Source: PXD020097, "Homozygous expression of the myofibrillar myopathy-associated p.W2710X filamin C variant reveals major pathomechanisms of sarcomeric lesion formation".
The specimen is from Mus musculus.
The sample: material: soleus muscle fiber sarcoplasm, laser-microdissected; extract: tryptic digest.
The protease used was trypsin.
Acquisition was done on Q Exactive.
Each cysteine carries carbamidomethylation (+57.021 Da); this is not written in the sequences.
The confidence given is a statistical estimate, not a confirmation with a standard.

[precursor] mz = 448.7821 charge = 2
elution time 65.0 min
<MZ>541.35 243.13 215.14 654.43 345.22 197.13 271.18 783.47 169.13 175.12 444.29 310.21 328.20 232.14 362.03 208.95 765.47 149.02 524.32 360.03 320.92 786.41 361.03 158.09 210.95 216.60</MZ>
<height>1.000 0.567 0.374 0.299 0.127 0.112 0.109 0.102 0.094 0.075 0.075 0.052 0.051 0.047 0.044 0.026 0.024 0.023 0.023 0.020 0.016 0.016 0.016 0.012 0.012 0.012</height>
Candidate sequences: {"IEIPVIGR": 0.99}
Modified residues: none | Molecular formula: C41H73N11O11 | Monoisotopic mass: 895.5491 Da | Bond coverage: 7 of 7 | Protein's organism: Mus musculus | Precursor neutral mass: 895.550 Da | Order not fixed by the main ion series: none
Matched peaks: 175.12 is y1, 232.14 is y2, 345.22 is y3, 444.29 is y4, 541.35 is y5, 271.18 is y5^2, 654.43 is y6, 783.47 is y7, 243.13 is b2, 158.09 is y1-NH3, 328.20 is y3-NH3, 524.32 is y5-NH3, 765.47 is y7-H2O, 215.14 is a2, 169.13 is internal PV-CO, 197.13 is internal PV, 310.21 is internal IPV